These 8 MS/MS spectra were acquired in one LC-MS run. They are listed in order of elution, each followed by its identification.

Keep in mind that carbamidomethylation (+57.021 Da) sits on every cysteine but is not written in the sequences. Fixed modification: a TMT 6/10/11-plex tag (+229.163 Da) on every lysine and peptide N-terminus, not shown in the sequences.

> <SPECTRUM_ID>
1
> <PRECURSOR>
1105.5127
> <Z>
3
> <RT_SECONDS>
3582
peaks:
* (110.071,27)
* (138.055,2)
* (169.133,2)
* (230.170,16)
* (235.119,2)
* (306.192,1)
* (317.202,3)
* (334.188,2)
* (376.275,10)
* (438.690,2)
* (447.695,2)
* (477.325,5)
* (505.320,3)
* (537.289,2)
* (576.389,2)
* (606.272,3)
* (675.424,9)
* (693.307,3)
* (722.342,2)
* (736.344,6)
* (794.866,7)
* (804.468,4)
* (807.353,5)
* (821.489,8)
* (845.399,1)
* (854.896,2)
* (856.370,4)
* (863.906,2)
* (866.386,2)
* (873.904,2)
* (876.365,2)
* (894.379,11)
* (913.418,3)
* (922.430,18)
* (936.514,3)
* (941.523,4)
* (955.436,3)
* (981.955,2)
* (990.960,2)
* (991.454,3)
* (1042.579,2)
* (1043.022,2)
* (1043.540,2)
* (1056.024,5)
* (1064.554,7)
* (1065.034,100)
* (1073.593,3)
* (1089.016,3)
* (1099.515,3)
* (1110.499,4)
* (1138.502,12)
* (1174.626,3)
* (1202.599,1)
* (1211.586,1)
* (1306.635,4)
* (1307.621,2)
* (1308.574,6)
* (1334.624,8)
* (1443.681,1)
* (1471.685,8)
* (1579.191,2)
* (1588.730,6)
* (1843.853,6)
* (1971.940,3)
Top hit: SCESNSPFPVHPGTPECCTHEGLEK
Confidence: firm
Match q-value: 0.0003
Interpreted peaks: 110.071 = imm. H, 230.170 = intact tag, 235.119 = internal HP, 317.202 = b1, 334.188 = internal PVH, 376.275 = y1, 505.320 = y2, 606.272 = b3, 675.424 = y4, 693.307 = b4, 736.344 = b11^2, 794.866 = y11^2, 804.468 = y5, 807.353 = b5, 845.399 = y12^2, 854.896 = b14-18^2, 863.906 = b14^2, 866.386 = a6, 873.904 = y13^2, 876.365 = b6-18, 894.379 = b6, 913.418 = y14-18^2, 922.430 = y14^2, 941.523 = y6, 981.955 = y15-18^2, 990.960 = y15^2, 991.454 = y15^2 13C, 1042.579 = y7, 1089.016 = y17^2, 1099.515 = parent-18^3, 1138.502 = b8, 1202.599 = y8, 1306.635 = a10, 1334.624 = b10, 1443.681 = a11, 1471.685 = b11, 1588.730 = y11, 1843.853 = y14

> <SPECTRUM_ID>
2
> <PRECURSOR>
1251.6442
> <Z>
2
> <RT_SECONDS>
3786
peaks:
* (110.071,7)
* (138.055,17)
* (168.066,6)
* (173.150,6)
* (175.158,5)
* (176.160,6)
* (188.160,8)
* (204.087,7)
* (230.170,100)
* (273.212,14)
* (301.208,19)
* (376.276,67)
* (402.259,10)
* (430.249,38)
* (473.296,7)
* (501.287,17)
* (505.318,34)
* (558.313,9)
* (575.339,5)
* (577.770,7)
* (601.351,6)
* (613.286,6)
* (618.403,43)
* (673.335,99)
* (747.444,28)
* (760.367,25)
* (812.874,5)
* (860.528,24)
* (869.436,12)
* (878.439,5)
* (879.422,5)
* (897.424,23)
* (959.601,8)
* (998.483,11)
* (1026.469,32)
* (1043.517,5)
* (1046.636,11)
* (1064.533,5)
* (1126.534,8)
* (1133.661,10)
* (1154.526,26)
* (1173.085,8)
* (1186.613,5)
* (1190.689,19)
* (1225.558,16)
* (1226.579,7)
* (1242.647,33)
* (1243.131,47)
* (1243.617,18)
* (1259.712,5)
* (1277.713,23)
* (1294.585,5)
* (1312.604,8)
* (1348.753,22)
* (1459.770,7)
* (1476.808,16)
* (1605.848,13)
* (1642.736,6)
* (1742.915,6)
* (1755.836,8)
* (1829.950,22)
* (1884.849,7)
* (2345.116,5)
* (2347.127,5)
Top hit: AEAGDSHEQASGSSVLELEK
Confidence: firm
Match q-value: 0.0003
Interpreted peaks: 110.071 = imm. H, 230.170 = intact tag, 273.212 = a1, 301.208 = b1, 376.276 = y1, 402.259 = a2, 430.249 = b2, 473.296 = a3, 501.287 = b3, 505.318 = y2, 558.313 = b4, 613.286 = b10^2, 618.403 = y3, 673.335 = b5, 747.444 = y4, 760.367 = b6, 812.874 = b15-18^2, 860.528 = y5, 869.436 = a7, 879.422 = b7-18, 897.424 = b7, 959.601 = y6, 1026.469 = b8, 1046.636 = y7, 1126.534 = a9, 1133.661 = y8, 1154.526 = b9, 1190.689 = y9, 1225.558 = b10, 1243.131 = parent-17^2, 1259.712 = y10-18, 1277.713 = y10, 1294.585 = b11-18, 1312.604 = b11, 1348.753 = y11, 1459.770 = y12-17, 1476.808 = y12, 1605.848 = y13, 1642.736 = b15, 1742.915 = y14, 1755.836 = b16, 1829.950 = y15

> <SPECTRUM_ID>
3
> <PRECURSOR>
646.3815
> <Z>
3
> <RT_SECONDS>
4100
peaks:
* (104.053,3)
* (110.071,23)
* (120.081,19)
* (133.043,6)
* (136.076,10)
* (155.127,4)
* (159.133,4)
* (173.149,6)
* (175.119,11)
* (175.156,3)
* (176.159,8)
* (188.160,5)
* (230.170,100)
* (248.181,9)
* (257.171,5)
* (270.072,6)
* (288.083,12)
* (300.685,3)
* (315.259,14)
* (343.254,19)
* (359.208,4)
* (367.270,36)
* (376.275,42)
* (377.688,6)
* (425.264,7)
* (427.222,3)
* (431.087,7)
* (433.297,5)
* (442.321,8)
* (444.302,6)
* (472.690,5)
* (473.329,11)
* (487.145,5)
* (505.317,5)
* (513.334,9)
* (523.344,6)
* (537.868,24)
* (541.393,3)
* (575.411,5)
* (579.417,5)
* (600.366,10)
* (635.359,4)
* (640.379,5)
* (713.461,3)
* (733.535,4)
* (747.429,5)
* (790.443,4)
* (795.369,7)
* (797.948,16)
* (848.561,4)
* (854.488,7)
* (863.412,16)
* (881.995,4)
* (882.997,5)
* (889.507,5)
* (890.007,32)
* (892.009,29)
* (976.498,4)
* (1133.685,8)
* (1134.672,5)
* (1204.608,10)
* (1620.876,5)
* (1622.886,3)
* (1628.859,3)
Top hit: ITCSGDLLDKK
Confidence: firm
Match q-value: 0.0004
Interpreted peaks: 133.043 = imm. C(cam), 230.170 = intact tag, 315.259 = a1, 343.254 = b1, 367.270 = y2^2, 376.275 = y1, 444.302 = b2, 537.868 = y5^2, 640.379 = parent-18^3, 733.535 = y2, 747.429 = y9^2, 797.948 = y10^2, 848.561 = y3, 863.412 = b6, 976.498 = b7, 1204.608 = b9

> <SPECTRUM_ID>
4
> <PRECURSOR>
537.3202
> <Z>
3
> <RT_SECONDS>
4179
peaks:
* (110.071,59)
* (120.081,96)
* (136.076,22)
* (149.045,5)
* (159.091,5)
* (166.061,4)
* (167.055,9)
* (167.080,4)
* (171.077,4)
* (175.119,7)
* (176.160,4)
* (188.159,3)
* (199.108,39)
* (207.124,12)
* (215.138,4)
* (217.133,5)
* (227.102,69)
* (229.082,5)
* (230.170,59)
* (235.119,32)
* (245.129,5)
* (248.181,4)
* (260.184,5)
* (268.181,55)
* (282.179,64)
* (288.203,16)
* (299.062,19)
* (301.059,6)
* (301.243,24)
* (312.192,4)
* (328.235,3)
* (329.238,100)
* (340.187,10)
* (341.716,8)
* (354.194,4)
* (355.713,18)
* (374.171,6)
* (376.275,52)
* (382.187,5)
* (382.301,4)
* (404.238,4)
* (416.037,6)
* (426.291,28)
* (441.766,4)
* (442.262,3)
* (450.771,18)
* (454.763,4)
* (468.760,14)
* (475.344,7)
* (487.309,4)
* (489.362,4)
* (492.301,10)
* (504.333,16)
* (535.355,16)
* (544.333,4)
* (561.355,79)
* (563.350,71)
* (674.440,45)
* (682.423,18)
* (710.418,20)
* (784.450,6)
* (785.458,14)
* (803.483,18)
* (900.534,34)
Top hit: VPHFPEIGQK
Confidence: firm
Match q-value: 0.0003
Interpreted peaks: 110.071 = imm. H, 120.081 = imm. F, 199.108 = internal PE-28, 207.124 = internal PH-28, 217.133 = internal FP-28, 227.102 = internal PE, 230.170 = intact tag, 235.119 = internal PH, 245.129 = internal FP, 282.179 = b3^2, 301.243 = a1, 329.238 = b1, 340.187 = internal PEI, 355.713 = b4^2, 374.171 = internal FPE, 376.275 = y1, 382.187 = internal PHF, 404.238 = b5^2, 426.291 = b2, 441.766 = y6-18^2, 442.262 = y6-17^2, 450.771 = y6^2, 468.760 = b6^2, 487.309 = y2-17, 504.333 = y2, 535.355 = a3, 544.333 = y3-17, 561.355 = y3, 563.350 = b3, 674.440 = y4, 682.423 = a4, 710.418 = b4, 803.483 = y5, 900.534 = y6

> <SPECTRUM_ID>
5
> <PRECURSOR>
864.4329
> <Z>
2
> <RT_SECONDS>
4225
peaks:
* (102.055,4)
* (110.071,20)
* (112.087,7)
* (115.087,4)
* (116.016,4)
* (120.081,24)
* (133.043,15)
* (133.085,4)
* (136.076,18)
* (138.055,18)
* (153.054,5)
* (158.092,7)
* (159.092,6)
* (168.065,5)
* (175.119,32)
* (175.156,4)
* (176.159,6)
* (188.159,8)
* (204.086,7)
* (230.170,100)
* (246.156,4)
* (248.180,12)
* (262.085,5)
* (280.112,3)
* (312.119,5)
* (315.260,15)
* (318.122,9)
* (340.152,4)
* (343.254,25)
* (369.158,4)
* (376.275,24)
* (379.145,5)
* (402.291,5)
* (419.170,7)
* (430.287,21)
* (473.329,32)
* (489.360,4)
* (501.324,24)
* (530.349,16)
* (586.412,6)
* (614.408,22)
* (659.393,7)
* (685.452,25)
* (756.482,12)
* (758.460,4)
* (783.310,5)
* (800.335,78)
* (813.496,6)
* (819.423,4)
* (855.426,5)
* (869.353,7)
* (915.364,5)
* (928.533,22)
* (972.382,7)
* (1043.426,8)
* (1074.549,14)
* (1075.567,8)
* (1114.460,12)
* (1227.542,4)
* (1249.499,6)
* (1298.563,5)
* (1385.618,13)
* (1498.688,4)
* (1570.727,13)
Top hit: LSALAAGDGSGYTCR
Confidence: firm
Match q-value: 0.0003
Interpreted peaks: 112.087 = imm. R-17, 133.043 = imm. C(cam), 136.076 = imm. Y, 158.092 = y1-17, 175.119 = y1, 230.170 = intact tag, 262.085 = internal TC, 315.260 = a1, 318.122 = y2-17, 343.254 = b1, 402.291 = a2, 419.170 = y3-17, 430.287 = b2, 473.329 = a3, 501.324 = b3, 586.412 = a4, 614.408 = b4, 685.452 = b5, 756.482 = b6, 783.310 = y7-17, 800.335 = y7, 813.496 = b7, 855.426 = parent-18^2, 915.364 = y8, 928.533 = b8, 972.382 = y9, 1043.426 = y10, 1114.460 = y11, 1227.542 = y12, 1385.618 = y14

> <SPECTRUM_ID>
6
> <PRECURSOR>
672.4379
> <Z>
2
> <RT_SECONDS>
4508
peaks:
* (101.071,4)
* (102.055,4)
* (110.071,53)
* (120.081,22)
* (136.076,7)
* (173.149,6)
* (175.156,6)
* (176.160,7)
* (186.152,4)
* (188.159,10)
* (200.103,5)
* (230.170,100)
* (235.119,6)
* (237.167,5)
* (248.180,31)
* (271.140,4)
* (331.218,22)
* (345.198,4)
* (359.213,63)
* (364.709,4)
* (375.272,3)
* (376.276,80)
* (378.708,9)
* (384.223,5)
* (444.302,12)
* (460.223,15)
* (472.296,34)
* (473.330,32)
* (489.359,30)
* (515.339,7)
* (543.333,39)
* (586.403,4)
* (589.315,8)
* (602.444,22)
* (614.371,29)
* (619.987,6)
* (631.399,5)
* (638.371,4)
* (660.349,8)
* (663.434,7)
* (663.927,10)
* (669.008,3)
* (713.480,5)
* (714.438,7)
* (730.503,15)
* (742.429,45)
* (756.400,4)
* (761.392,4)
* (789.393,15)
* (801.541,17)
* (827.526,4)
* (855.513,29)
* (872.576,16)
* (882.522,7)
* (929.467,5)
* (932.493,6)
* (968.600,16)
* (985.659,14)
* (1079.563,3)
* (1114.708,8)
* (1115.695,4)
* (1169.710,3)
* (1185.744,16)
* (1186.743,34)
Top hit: ELAAQLIK
Confidence: firm
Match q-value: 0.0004
Interpreted peaks: 101.071 = imm. Q, 102.055 = imm. E, 200.103 = internal AQ, 230.170 = intact tag, 271.140 = internal AAQ, 331.218 = a1, 359.213 = b1, 376.276 = y1, 384.223 = internal LAAQ, 444.302 = a2, 472.296 = b2, 489.359 = y2, 515.339 = a3, 543.333 = b3, 602.444 = y3, 614.371 = b4, 663.434 = parent-18^2, 663.927 = parent-17^2, 713.480 = y4-17, 714.438 = a5, 730.503 = y4, 742.429 = b5, 801.541 = y5, 855.513 = b6, 872.576 = y6, 968.600 = b7, 985.659 = y7

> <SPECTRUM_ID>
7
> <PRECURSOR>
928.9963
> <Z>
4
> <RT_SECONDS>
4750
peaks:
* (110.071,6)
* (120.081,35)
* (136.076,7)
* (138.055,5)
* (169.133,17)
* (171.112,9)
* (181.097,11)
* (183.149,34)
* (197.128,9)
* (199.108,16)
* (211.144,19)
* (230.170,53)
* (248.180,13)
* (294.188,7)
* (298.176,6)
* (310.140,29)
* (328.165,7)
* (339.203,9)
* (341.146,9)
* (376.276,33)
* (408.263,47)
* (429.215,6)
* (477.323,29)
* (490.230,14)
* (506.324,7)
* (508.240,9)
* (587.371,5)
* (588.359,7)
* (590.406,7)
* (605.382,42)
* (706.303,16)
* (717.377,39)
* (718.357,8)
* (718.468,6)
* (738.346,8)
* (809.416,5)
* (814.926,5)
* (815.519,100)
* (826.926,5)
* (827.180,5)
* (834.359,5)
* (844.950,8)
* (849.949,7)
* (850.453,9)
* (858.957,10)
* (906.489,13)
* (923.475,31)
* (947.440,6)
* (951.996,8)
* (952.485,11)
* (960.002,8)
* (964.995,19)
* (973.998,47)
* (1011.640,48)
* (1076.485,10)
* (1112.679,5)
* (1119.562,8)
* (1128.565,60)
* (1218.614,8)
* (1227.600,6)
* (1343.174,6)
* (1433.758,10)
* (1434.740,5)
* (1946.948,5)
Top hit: SNCDQLEKPSVETPPDPTFTPVPIQTK
Confidence: firm
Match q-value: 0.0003
Interpreted peaks: 120.081 = imm. F, 169.133 = internal PV-28, 171.112 = internal TP-28, 181.097 = internal TP-18, 183.149 = internal PI-28, 197.128 = internal PV, 199.108 = internal TP, 211.144 = internal PI, 230.170 = intact tag, 294.188 = y3-18^2, 298.176 = internal TPV, 310.140 = internal PPD, 339.203 = internal PIQ, 376.276 = y1, 408.263 = y5^2, 477.323 = y2, 506.324 = y7^2, 508.240 = internal PPDPT, 587.371 = y3-18, 588.359 = y3-17, 605.382 = y3, 706.303 = b4, 717.377 = b8^2, 718.468 = y4, 809.416 = b10^2, 815.519 = y5, 834.359 = b5, 849.949 = b11-18^2, 850.453 = b11-18^2 13C, 858.957 = b11^2, 923.475 = b12^2, 947.440 = b6, 964.995 = b13-18^2, 973.998 = b13^2, 1011.640 = y7, 1076.485 = b7, 1112.679 = y8, 1119.562 = b16-18^2, 1128.565 = b16^2, 1218.614 = b18-18^2, 1433.758 = b8

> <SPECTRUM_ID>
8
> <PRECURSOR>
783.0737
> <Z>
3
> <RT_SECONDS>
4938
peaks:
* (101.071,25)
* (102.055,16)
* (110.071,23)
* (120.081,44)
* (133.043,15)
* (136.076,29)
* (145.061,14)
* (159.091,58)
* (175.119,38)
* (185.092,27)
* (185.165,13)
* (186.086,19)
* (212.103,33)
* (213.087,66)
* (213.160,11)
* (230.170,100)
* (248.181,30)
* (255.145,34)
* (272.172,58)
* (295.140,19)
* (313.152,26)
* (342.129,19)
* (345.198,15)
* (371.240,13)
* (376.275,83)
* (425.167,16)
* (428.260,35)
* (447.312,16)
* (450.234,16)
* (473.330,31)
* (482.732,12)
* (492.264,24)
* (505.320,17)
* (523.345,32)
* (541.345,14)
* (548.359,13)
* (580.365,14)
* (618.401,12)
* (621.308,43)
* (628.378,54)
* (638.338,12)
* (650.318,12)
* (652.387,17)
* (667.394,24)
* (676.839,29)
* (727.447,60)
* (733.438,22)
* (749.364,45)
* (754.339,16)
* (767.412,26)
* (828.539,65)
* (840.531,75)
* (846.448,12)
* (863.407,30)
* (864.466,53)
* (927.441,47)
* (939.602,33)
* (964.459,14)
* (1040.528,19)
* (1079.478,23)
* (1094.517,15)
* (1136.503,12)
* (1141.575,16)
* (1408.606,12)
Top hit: DFEQNTDGSGQVIVSIGVPR
Confidence: firm
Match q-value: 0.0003
Interpreted peaks: 101.071 = imm. Q, 102.055 = imm. E, 120.081 = imm. F, 175.119 = y1, 230.170 = intact tag, 255.145 = y2-17, 272.172 = y2, 345.198 = b1, 371.240 = y3, 428.260 = y4, 492.264 = b2, 541.345 = y5, 621.308 = b3, 628.378 = y6, 727.447 = y7, 749.364 = b4, 840.531 = y8, 863.407 = b5, 939.602 = y9, 964.459 = b6, 1079.478 = b7, 1136.503 = b8, 1408.606 = b11

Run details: The sample originates from Bos taurus. Experimental condition: material: serum; time: 12-24 h after calving; mixed groups: retained placenta and physiologic puerperium samples plus pooled internal standard. Enzyme: trypsin. The mass spectrometer used for acquisition was Q Exactive.